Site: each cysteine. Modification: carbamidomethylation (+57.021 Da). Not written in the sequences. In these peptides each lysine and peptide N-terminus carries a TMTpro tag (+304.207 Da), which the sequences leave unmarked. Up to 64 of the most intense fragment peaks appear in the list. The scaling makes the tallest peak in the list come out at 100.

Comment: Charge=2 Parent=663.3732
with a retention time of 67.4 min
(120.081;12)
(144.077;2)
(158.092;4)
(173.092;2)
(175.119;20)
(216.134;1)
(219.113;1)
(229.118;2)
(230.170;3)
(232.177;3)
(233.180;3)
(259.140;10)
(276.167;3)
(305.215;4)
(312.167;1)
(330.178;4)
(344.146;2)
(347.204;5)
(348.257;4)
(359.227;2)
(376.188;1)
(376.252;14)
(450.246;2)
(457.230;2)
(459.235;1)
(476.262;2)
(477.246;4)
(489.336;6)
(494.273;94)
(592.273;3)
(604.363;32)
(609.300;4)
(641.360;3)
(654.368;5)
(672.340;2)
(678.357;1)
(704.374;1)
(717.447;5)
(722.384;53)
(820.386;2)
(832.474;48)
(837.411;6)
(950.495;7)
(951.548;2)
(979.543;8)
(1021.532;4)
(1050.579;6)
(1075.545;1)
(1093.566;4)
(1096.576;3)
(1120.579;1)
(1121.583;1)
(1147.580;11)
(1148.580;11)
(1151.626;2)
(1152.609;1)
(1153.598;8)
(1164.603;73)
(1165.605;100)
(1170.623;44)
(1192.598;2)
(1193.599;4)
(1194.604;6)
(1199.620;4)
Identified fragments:
175.119	y1 +R
276.167	y2 +T
347.204	y3 +A
494.273	y4 +F
609.300	y5 +D
722.384	y6 +I
837.411	y7 +D
950.495	y8 +L
376.252	b1 +A
489.336	b2 +L
604.363	b3 +D
717.447	b4 +I
832.474	b5 +D
979.543	b6 +F
1050.579	b7 +A
1151.626	b8 +T
158.092	y1-NH3
259.140	y2-NH3
330.178	y3-NH3
476.262	y4-H2O
477.246	y4-NH3
592.273	y5-NH3
704.374	y6-H2O
820.386	y7-NH3
348.257	a1
951.548	a6
654.368	precursor-H2O^2+
173.092	int AT
219.113	int FA
229.118	int LD
344.146	int DID
376.188	int IDF
457.230	int LDID
120.081	immonium F
305.215	cleaved tag
Proposed peptide: ALDIDFATR [near certain, 99%]
Modifications: only the fixed ones; Formula: C53[13C]7H97N13[15N]2O18; Cleavages seen: 8 of 8; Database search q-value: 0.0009; From protein: Retinol-binding protein 2 (Rbp2, Q08652); Location: 23-31; Organism: Mus musculus; Observed mass: 1324.732 Da; Order not fixed by the main ion series: none

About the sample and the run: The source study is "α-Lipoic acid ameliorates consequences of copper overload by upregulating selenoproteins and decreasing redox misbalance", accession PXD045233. The origin of the sample is Mus musculus. Sample conditions: strain: 3T3-L1; material: preadipocytes; method: TMTpro labelling, no fractionation. The enzyme used for digestion was trypsin. The experiment used HCD for fragmentation.